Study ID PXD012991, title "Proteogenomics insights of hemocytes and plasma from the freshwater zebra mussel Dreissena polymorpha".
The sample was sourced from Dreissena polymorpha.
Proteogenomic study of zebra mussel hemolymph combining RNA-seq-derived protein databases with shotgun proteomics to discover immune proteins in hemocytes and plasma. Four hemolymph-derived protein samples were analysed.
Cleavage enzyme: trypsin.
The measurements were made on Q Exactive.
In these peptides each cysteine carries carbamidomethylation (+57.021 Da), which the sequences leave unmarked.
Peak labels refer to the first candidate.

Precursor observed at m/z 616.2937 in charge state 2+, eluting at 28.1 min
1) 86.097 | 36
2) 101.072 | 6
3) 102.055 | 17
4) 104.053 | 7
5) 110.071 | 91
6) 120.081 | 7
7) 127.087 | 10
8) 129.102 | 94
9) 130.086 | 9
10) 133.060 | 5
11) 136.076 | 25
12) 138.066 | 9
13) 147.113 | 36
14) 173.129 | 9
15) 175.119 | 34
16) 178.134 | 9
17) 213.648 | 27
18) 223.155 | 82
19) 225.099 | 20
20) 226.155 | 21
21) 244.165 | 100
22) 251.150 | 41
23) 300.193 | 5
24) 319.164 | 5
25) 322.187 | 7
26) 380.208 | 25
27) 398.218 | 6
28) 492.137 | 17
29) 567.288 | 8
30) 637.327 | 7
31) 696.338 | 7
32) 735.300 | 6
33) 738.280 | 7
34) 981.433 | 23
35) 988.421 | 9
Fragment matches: y1 +K 147.113, y2 +P 244.165, y6 735.300, y8 +FV 981.433, b2 +HI 251.150, b3 +F 398.218, b8 988.421, y1-H2O 129.102, y1-NH3 130.086, y2-H2O 226.155, b3-H2O 380.208, a2 223.155, int(SCED) 492.137, L/I immonium 86.097, E immonium 102.055, H immonium 110.071, F immonium 120.081
Interpretation: HIFVSCEDPK (99%)
PTMs: only the fixed ones
Theoretical neutral mass: 1230.5703 Da
Error: +2.1 ppm
Bond coverage: 5 of 9
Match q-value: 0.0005
From protein: Uncharacterized protein (DPMN_026635, A0A9D4LRI0)
Protein's organism: Dreissena polymorpha